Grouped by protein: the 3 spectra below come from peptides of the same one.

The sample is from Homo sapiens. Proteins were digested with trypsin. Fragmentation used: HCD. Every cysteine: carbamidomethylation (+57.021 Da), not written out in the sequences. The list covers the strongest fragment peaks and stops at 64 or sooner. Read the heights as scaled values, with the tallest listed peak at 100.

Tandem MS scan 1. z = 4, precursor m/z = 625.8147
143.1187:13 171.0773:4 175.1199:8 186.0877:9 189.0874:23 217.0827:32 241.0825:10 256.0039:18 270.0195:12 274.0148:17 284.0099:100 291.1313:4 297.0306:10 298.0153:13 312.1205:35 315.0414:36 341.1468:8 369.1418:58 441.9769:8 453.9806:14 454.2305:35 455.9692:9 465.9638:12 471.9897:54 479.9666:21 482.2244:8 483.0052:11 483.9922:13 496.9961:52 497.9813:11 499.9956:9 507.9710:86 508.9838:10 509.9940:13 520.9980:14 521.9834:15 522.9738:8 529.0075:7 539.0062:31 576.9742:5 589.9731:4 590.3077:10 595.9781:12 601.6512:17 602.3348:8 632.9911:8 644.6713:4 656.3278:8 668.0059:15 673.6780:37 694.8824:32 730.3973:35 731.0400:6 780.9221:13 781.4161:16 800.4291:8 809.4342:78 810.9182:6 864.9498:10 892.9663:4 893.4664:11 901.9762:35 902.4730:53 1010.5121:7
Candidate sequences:
#1 [-17.0265]-QEAGISEGQGTAGEEEEKKKQKR (near certain)
Assignments: 809.4342 y14^2+ | 369.1418 b4 | 902.4730 y16^2+ iso1 | 673.6780 y18^3+ | 901.9762 y16^2+ | 730.3973 y12^2+ | 312.1205 b3 | 454.2305 a5 | 694.8824 y11^2+ | 601.6512 y16^3+ | 780.9221 y13^2+ | 893.4664 y16-NH3^2+ | 241.0825 b2 | 864.9498 y15-NH3^2+ | 482.2244 b5 | 341.1468 a4 | 800.4291 y14-H2O^2+ | 175.1199 y1 | 644.6713 y17^3+ | 892.9663 y16-H2O^2+

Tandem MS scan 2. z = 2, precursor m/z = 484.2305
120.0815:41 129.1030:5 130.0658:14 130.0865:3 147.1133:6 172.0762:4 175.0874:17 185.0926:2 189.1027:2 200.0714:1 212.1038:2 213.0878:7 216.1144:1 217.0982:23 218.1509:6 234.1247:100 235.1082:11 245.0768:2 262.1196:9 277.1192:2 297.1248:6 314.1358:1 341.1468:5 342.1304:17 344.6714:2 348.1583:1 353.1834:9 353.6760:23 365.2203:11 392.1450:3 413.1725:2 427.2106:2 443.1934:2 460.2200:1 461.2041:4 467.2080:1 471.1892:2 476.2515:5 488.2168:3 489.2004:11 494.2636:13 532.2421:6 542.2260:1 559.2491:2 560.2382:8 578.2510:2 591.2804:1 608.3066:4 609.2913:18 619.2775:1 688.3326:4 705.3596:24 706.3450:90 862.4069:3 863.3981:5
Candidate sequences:
#1 NFPN[+0.9840]EFAK (near certain)
Assignments: 234.1247 a2 | 706.3450 y6 | 120.0815 imm(F) | 353.6760 y6^2+ | 609.2913 y5 | 342.1304 int. PN[+0.9840]E | 494.2636 y4 | 489.2004 int. FPN[+0.9840]E | 365.2203 y3 | 262.1196 b2 | 560.2382 int. PN[+0.9840]EFA | 213.0878 int. PN[+0.9840] | 218.1509 y2 | 147.1133 y1 | 129.1030 y1-H2O | 476.2515 y4-H2O | 688.3326 y6-H2O | 392.1450 int. N[+0.9840]EF | 130.0865 y1-NH3 | 344.6714 y6-H2O^2+ | 185.0926 int. PN[+0.9840]-CO | 277.1192 int. EF | 427.2106 y7^2+ | 245.0768 int. N[+0.9840]E | 591.2804 y5-H2O | 348.1583 int. EFA

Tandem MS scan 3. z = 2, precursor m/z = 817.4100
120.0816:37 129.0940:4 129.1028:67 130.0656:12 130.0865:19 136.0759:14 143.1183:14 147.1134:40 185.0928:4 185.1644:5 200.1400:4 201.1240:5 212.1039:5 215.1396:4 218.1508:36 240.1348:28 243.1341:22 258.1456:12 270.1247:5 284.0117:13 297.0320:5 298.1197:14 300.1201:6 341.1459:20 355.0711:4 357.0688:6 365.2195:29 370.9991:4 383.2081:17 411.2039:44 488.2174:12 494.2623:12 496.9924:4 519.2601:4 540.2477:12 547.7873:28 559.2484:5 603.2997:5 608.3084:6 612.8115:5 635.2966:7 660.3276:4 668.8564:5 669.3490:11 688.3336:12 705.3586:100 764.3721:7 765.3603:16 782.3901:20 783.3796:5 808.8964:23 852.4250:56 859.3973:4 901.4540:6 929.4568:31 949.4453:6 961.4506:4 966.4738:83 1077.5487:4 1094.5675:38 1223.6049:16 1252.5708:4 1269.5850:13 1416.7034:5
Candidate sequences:
#1 [-17.0265]-QWLEKNFPNEFAK (near certain)
Assignments: 705.3586 y6 | 966.4738 y8 | 129.1028 y1-H2O | 852.4250 y7 | 411.2039 b3 | 147.1134 y1 | 1094.5675 y9 | 120.0816 imm(F) | 218.1508 y2 | 929.4568 b7 | 365.2195 y3 | 547.7873 y9^2+ | 240.1348 int. EK-H2O | 808.8964 p-NH3^2+ | 243.1341 int. LE | 782.3901 b6 | 341.1459 int. PNE | 130.0865 y1-NH3 | 383.2081 a3 | 1223.6049 y10 | 765.3603 b6-NH3 | 298.1197 b2 | 1269.5850 b10 | 540.2477 b4 | 258.1456 int. EK | 494.2623 y4 | 488.2174 int. FPNE | 688.3336 y6-NH3 | 635.2966 b10^2+ | 764.3721 b6-H2O | 901.4540 a7 | 949.4453 y8-NH3 | 608.3084 y5 | 270.1247 a2 | 212.1039 int. PN | 668.8564 y11^2+ | 201.1240 y2-NH3 | 603.2997 y10-H2O^2+ | 519.2601 int. EKNF | 200.1400 y2-H2O | 1077.5487 y9-NH3 | 1252.5708 b10-NH3 | 215.1396 int. LE-CO

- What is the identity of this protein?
  Density-regulated protein (DENR, O43583).

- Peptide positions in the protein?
  QWLEKNFPNEFAK (55-67), NFPNEFAK (60-67), QEAGISEGQGTAGEEEEKKKQKR (76-98).

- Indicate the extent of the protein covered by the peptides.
  36 of 198 residues (18%).